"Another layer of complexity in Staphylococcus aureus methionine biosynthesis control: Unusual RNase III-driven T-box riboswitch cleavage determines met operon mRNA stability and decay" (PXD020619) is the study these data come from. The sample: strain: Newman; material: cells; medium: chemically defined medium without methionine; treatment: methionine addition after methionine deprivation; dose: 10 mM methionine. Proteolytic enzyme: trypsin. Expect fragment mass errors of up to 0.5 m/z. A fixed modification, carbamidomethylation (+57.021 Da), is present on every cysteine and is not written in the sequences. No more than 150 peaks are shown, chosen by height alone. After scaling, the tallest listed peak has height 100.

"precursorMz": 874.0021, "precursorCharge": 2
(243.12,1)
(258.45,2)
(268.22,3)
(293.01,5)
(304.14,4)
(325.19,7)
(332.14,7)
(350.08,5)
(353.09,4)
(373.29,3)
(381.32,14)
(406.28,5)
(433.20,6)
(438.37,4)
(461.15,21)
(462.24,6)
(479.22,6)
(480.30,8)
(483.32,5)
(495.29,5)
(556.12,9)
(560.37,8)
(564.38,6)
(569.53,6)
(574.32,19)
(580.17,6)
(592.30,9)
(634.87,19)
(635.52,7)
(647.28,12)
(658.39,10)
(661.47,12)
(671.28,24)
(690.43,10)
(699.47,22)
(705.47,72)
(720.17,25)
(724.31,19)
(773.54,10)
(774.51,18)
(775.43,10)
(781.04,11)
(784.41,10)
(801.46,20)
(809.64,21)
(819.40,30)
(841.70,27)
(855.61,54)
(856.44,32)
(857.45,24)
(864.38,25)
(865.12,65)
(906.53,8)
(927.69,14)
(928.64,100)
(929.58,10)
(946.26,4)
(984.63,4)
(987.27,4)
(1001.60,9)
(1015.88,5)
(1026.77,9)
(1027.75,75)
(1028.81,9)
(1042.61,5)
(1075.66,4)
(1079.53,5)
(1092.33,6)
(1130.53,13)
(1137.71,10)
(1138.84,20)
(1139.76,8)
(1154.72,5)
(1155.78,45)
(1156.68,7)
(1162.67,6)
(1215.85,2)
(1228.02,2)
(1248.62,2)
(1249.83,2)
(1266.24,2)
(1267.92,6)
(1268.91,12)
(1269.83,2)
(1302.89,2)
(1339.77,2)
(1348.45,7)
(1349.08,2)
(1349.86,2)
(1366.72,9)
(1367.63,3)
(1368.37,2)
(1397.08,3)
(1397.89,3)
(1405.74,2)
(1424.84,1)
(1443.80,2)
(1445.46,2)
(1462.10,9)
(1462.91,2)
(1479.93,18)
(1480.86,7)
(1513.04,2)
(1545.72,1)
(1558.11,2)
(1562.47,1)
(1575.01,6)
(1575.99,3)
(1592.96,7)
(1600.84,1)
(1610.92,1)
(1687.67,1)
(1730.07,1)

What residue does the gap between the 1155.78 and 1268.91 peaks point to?
gap=113.13; residue=leucine or isoleucine (L/I); residue mass=113.08

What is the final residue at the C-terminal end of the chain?
Lysine (K).

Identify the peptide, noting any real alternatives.
1) EGYELQVSK[+8.0142]PQVIIK[+8.0142] (99%)

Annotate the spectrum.
268.22 is y2+, 332.14 is b3-H2O+, 350.08 is b3+, 381.32 is y3+, 461.15 is b4-H2O+, 462.24 is b4-H2O+ 13C, 479.22 is b4+, 480.30 is y4+, 564.38 is a5+, 574.32 is b5-H2O+, 592.30 is b5+, 690.43 is y12-H2O++, 699.47 is y12++, 705.47 is y6+, 781.04 is y13++, 801.46 is b7-H2O+, 809.64 is y14++, 819.40 is b7+, 841.70 is y7+, 865.12 is precursor-H2O++, 906.53 is b8+, 928.64 is y8+, 929.58 is y8+ 13C, 1027.75 is y9+, 1028.81 is y9+ 13C, 1042.61 is b9+, 1137.71 is y10-H2O+, 1138.84 is y10-NH3+, 1139.76 is y10-NH3+ 13C, 1155.78 is y10+, 1156.68 is y10+ 13C, 1268.91 is y11+, 1269.83 is y11+ 13C, 1366.72 is b12+, 1367.63 is b12+ 13C, 1479.93 is b13+, 1480.86 is b13+ 13C, 1575.01 is b14-H2O+, 1592.96 is b14+